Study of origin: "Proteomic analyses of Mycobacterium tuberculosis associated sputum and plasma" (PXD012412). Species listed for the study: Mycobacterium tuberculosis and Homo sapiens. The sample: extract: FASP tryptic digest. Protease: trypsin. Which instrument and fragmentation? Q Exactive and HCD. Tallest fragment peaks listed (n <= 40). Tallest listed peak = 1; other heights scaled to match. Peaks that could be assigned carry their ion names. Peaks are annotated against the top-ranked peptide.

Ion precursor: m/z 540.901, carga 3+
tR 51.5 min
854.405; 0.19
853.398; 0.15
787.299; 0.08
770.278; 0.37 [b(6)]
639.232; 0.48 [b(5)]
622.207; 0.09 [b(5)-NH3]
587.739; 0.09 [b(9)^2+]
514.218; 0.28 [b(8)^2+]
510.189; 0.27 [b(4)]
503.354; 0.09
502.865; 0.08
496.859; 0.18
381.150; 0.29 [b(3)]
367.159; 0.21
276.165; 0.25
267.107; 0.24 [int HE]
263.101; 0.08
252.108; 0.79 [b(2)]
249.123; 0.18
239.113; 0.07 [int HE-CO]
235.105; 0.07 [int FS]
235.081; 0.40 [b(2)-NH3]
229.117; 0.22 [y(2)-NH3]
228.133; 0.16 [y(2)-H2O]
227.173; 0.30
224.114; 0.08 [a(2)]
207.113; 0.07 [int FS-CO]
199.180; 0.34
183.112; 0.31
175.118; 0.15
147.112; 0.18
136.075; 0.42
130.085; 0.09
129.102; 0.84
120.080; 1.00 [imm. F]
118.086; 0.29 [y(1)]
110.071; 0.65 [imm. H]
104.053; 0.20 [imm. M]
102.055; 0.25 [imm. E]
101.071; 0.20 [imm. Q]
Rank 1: NHEEEMKEFSNQV
How sure: very high, 99%
PTMs: none; Molecular formula: C67H101N19O26S; Calculated monoisotopic mass: 1619.6886 Da; Intensity explained: 61%; Backbone bonds with an ion: 8 of 12; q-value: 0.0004; Species: Homo sapiens; Measured neutral mass: 1619.681 Da; Cleavage: one end was not made by the enzyme